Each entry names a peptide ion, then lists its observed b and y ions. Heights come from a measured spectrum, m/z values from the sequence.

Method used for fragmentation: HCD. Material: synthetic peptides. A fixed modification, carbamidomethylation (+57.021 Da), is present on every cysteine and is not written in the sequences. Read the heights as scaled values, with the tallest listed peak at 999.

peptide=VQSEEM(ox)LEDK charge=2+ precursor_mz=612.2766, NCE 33
147.113	193	y1
228.134	537	b2
262.140	344	y2
315.166	54	b3
391.182	226	y3
504.266	269	y4
651.302	183	y5
780.344	193	y6
909.387	161	y7
996.419	999	y8
1124.478	54	y9

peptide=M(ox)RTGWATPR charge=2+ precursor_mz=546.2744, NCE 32
175.119	453	y1
272.172	402	y2
304.144	82	b2
315.672	31	y5²⁺
360.168	41	b6²⁺
373.219	144	y3
410.692	31	b7²⁺
444.257	330	y4
472.757	258	y8²⁺
630.336	206	y5
648.292	72	b5
687.357	494	y6
719.329	196	b6
788.405	999	y7
820.377	505	b7

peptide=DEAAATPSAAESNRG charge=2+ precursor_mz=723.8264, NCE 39
232.140	30	y2
245.077	829	b2
316.114	689	b3
346.183	30	y3
387.151	220	b4
433.215	170	y4
444.712	40	y9²⁺
458.188	50	b5
559.236	20	b6
562.258	70	y5
633.295	90	y6
704.332	100	y7
791.364	150	y8
888.417	999	y9
989.465	210	y10
1060.502	230	y11
1131.539	80	y12
1202.576	20	y13

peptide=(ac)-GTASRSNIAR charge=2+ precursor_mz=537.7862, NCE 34
175.119	999	y1
201.087	260	b2
246.156	120	y2
272.124	200	b3
358.670	30	b7²⁺
358.712	30	y6²⁺
359.156	50	b4
359.240	40	y3
402.228	30	y7²⁺
415.212	30	b8²⁺
437.746	60	y8²⁺
473.283	80	y4
488.270	50	y9²⁺
515.257	110	b5
560.315	440	y5
602.289	30	b6
716.332	400	b7
829.416	310	b8
900.453	410	b9

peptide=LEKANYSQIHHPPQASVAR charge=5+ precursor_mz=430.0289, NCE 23
173.116	40	y3²⁺
175.119	110	y1
216.632	70	y4²⁺
243.134	90	b2
246.156	569	y2
252.150	40	y5²⁺
345.224	639	y3
364.706	50	y7²⁺
413.233	380	y8²⁺
432.257	999	y4
441.226	270	b11³⁺
467.735	30	b8²⁺
473.577	90	b12³⁺
476.588	70	y13³⁺
481.762	40	y9²⁺
503.294	889	y5
505.928	60	b13³⁺
530.943	60	y14³⁺
548.615	719	b14³⁺
550.291	110	y10²⁺
556.309	10	b5
568.957	30	y15³⁺
572.294	230	b15³⁺
592.636	120	y16³⁺
592.807	110	b10²⁺
601.304	50	b16³⁺
606.833	50	y11²⁺
631.352	60	y6
661.336	400	b11²⁺
670.863	10	y12²⁺
709.862	90	b12²⁺
714.379	30	y13²⁺
719.372	30	b6
728.405	10	y7
758.389	10	b13²⁺
822.418	40	b14²⁺
825.458	70	y8
934.463	30	b8
1047.547	30	b9
1184.606	10	b10